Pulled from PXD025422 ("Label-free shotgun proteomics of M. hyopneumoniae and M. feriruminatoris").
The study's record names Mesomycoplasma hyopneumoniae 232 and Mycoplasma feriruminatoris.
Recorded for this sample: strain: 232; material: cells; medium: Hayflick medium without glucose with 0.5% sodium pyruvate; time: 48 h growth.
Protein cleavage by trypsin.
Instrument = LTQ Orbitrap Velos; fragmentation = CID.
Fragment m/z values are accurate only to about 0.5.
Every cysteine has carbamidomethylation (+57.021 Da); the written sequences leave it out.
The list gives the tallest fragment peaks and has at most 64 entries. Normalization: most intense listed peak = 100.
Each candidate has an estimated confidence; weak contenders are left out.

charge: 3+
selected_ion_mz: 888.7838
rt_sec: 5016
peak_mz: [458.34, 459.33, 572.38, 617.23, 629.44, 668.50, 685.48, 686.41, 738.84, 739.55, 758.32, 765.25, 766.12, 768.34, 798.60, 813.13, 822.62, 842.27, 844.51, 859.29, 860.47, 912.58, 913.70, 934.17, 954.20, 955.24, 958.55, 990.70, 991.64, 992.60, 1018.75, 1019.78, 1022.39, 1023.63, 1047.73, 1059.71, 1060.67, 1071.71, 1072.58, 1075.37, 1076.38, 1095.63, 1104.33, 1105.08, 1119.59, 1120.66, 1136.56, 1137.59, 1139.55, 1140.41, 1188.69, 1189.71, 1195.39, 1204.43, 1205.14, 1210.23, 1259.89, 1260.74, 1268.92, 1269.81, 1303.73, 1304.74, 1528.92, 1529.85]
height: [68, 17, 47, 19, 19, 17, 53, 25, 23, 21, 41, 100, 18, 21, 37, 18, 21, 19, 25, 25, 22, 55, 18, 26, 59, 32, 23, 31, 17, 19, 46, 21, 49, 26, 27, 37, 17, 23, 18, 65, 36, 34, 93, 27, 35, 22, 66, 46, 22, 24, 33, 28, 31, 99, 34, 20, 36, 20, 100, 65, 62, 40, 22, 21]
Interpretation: KEEELETYNPKDEFNILNPLTK (0.99)
Theoretical neutral mass: 2663.3330 Da
Explained intensity: 69%
Cleavages seen: 18 of 21
Protein match: Uncharacterized protein (mhp493, Q600G2)
Position in protein: 1278-1299
Order taken from the database: P10-K11, P19-T21
Peak assignments:
mz,ion
458.34,y4
459.33,y4 iso1
572.38,y5
617.23,b10++ or b15-H2O+++
629.44,b5
668.50,y6-NH3
685.48,y6
686.41,y6 iso1
738.84,b12++
758.32,b6
765.25,y13++
798.60,y7
813.13,y14-H2O++
859.29,b7
912.58,y8
913.70,y8 iso1
934.17,b15++
954.20,y16++
990.70,b16++
1018.75,y17++
1022.39,b8
1059.71,y9
1060.67,y9 iso1
1075.37,y18++
1104.33,b18++
1136.56,b9
1137.59,b9 iso1
1139.55,y19++
1188.69,y10
1189.71,y10 iso1
1204.43,y20++
1259.89,b21++
1268.92,y21++
1303.73,y11
1304.74,y11 iso1
1528.92,y13
1529.85,y13 iso1